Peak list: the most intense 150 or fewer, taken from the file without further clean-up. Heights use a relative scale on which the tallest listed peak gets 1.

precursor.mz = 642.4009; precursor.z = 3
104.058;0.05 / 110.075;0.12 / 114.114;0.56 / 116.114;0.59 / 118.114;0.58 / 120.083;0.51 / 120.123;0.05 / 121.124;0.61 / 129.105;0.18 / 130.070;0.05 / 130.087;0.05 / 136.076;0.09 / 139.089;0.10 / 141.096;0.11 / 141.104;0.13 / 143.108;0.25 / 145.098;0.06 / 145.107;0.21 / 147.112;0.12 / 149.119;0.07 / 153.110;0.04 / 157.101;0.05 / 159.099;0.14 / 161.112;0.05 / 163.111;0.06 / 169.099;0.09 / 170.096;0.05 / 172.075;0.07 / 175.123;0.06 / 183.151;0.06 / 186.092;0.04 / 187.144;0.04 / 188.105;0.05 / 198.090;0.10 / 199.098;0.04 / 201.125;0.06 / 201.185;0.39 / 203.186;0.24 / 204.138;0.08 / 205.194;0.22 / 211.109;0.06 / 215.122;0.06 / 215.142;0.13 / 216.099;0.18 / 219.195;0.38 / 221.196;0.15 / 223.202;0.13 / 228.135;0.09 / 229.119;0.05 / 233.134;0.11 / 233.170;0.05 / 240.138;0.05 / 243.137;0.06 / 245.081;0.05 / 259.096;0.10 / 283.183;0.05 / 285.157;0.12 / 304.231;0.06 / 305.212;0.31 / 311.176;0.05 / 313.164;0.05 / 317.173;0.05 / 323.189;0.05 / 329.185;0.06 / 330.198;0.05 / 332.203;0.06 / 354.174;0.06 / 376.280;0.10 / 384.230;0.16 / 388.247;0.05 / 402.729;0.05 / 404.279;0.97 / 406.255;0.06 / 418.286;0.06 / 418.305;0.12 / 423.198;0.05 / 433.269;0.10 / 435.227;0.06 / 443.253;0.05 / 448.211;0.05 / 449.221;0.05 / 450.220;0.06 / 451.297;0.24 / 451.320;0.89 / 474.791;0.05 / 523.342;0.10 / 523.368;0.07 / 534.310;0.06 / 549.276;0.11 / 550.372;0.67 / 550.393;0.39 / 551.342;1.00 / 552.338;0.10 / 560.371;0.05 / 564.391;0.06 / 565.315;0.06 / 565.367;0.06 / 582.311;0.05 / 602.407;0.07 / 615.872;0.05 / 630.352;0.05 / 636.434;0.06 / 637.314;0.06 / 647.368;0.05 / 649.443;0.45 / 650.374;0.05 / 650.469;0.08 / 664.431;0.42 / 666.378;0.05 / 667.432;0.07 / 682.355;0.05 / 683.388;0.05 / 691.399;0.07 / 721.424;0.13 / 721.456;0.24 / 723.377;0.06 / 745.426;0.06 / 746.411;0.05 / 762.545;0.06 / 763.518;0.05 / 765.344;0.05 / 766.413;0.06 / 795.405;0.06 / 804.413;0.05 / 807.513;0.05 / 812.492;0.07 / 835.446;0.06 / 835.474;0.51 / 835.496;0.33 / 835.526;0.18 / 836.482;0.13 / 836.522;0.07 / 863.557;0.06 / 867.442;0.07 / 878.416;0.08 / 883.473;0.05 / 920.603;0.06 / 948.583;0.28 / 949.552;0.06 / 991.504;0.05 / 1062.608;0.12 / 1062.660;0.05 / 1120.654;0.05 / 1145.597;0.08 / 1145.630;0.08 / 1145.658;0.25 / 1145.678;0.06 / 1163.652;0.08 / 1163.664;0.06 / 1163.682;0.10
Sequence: [iTRAQ8plex]-VFIGNLNTLVVK[iTRAQ8plex] (99%)
Elemental formula: C76[13C]14H153N21[15N]2O22
Calculated mass: 1924.1971 Da
Precursor error: -8.4 ppm
Intensity explained: 38%
Bond coverage: 11 of 11
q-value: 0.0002
Organism: Felis catus
Precursor neutral mass: 1924.181 Da
Fragment assignments:
* 114.114 = tag reporter
* 116.114 = tag reporter
* 118.114 = tag reporter
* 120.123 = tag reporter
* 285.157 = internal-IGN
* 305.212 = cleaved tag
* 376.280 = a1
* 404.279 = b1
* 451.320 = y1
* 550.393 = y2
* 551.342 = b2
* 636.434 = a3
* 649.443 = y3
* 664.431 = b3
* 721.456 = b4
* 762.545 = y4
* 835.496 = b5
* 948.583 = b6
* 1062.608 = b7
* 1145.658 = b8-H2O
* 1163.664 = b8

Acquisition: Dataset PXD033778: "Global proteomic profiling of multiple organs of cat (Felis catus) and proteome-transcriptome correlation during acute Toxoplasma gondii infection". Sample organism: Felis catus. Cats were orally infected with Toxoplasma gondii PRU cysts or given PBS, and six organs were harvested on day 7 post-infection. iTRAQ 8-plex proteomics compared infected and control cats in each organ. Conditions of this sample: time: 7 days post-infection. Cleavage enzyme: trypsin. The mass spectrometer was TripleTOF 5600.